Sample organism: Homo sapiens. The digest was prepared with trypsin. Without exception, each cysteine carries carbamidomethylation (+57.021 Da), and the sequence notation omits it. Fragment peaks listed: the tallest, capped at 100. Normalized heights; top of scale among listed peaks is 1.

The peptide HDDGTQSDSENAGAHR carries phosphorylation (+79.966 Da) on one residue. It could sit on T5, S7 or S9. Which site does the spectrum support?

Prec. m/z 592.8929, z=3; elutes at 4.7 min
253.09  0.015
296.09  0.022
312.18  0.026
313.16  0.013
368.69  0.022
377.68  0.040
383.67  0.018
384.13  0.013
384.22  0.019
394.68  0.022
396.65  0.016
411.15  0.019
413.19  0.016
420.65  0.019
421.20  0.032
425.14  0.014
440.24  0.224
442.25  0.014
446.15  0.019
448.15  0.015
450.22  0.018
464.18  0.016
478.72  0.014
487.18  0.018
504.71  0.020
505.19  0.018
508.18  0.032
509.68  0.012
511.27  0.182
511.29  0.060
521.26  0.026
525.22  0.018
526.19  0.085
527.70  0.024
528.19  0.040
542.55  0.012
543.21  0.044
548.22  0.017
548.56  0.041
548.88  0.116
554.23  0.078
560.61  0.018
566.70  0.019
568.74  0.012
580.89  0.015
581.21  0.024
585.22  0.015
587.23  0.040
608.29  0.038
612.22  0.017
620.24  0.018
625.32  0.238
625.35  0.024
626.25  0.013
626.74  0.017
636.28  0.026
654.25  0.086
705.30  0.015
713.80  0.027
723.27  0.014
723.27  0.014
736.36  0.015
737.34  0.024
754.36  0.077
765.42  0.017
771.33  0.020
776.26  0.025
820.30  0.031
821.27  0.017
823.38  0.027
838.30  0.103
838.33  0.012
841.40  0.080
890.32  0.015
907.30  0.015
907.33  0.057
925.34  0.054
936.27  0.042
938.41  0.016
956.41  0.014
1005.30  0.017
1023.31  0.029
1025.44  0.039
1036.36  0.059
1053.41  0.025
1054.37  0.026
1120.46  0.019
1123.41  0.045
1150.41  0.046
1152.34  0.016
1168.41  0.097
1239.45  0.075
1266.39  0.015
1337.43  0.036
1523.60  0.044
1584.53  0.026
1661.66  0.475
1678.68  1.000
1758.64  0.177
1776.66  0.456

b5 at 526.19, b6 at 654.25 and y10 at 1123.41 can be explained by S7 but not by T5. With the modification on S7 there is a fit to y8++ at 421.20, y8 at 841.40 and b8 at 936.27; with it on S9 there is not. The location is S7: HDDGTQS[+79.9663]DSENAGAHR.

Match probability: 99%
Annotation:
253.09 b2
312.18 y2
313.16 y6++
377.68 y7++
421.20 y8++
425.14 b4
440.24 y4
446.15 internal-DSEN
478.72 y9++
508.18 b5-H2O
511.27 y5
526.19 b5
527.70 b10-H3PO4++
608.29 y6-NH3
625.32 y6
626.25 y11++
654.25 b6
713.80 y14-H3PO4++
723.27 b7-H3PO4
736.36 y7-H2O
737.34 y7-NH3
754.36 y7
771.33 y15-H3PO4++
820.30 y15++
823.38 y8-H2O
838.30 b8-H3PO4
841.40 y8
925.34 b9-H3PO4
936.27 b8
938.41 y9-H2O
956.41 y9
1005.30 b9-H2O
1023.31 b9
1025.44 y10-H3PO4
1054.37 b10-H3PO4
1123.41 y10
1152.34 b10
1168.41 b11-H3PO4
1239.45 b12-H3PO4
1266.39 b11
1337.43 b12
1584.53 b15-H2O
1776.66 p